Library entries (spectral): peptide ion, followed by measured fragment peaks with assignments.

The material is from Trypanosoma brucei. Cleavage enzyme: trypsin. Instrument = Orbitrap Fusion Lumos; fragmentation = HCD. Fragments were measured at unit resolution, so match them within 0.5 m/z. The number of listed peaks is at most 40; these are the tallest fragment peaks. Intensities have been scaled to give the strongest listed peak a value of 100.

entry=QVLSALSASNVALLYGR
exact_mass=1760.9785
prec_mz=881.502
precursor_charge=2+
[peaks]
182.16[20]
183.13[47]
200.21[71] [a2]
201.14[19]
210.20[22] [b2-H2O]
211.14[15]
228.16[52] [b2]
232.18[16] [y2]
254.17[14]
323.23[19] [b3-H2O]
324.22[21] [b3-NH3]
341.25[23] [b3]
342.20[14]
393.33[30]
395.27[20] [y3]
464.27[23]
481.29[17] [b5-H2O]
482.26[14]
508.31[21] [y4]
621.39[14] [y5]
692.44[23] [y6]
872.81[15] [p-H2O++]
905.62[14] [y8]
992.65[41] [y9]
993.63[27] [y9 13C]
1063.68[42] [y10]
1064.73[22] [y10 13C]
1150.73[100] [y11]
1151.69[76] [y11 13C]
1152.69[18]
1263.77[57] [y12]
1264.79[42] [y12 13C]
1334.83[26] [y13]
1335.84[27] [y13 13C]
1421.86[61] [y14]
1422.84[50] [y14 13C]
1423.86[16]
1534.94[50] [y15]
1535.94[45] [y15 13C]
1536.96[14]
Chance of being right: 0.99

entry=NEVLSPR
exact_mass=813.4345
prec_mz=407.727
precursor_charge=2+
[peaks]
88.05[22]
101.17[19]
102.15[34]
110.15[29]
112.16[24]
115.17[17]
116.16[27]
129.19[62]
130.14[20]
136.15[21]
147.14[16]
157.13[25] [y1-H2O]
158.09[25]
167.11[18]
171.09[16]
173.18[23]
175.14[86] [y1]
181.15[23]
183.15[17]
185.12[31]
199.14[28]
216.20[55] [a2]
225.19[21]
226.13[31] [b2-H2O]
227.08[19]
244.14[54] [b2]
255.17[59] [y2-NH3]
272.18[36] [y2]
274.23[18]
342.22[20] [y3-NH3]
359.21[51] [y3]
382.26[18]
399.33[77]
472.34[100] [y4]
473.29[22] [y4 13C]
512.36[24]
545.33[16]
571.40[62] [y5]
572.38[20] [y5 13C]
658.48[25]
Chance of being right: 0.99

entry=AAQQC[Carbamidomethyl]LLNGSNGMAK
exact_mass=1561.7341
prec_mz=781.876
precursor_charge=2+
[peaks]
147.13[31] [y1]
149.08[39]
155.09[33]
158.04[100]
175.12[29]
210.08[27]
219.17[27]
257.10[33]
272.14[42]
400.16[30]
406.25[26] [y4]
496.30[29]
529.47[42]
560.38[41]
577.71[26]
582.31[29]
593.24[27]
606.49[27]
607.44[27]
609.31[29]
611.29[32]
627.31[39]
639.27[26]
657.39[34]
659.38[28]
664.34[45] [y7]
737.42[34]
746.39[26] [y14++]
749.59[42]
750.45[28]
763.36[46]
764.38[61]
772.78[27] [p-H2O++]
778.44[74] [y8]
891.55[60] [y9]
892.52[32] [y9 13C]
960.63[31]
1004.62[42] [y10]
1057.60[39]
1164.70[42] [y11]
Chance of being right: 0.99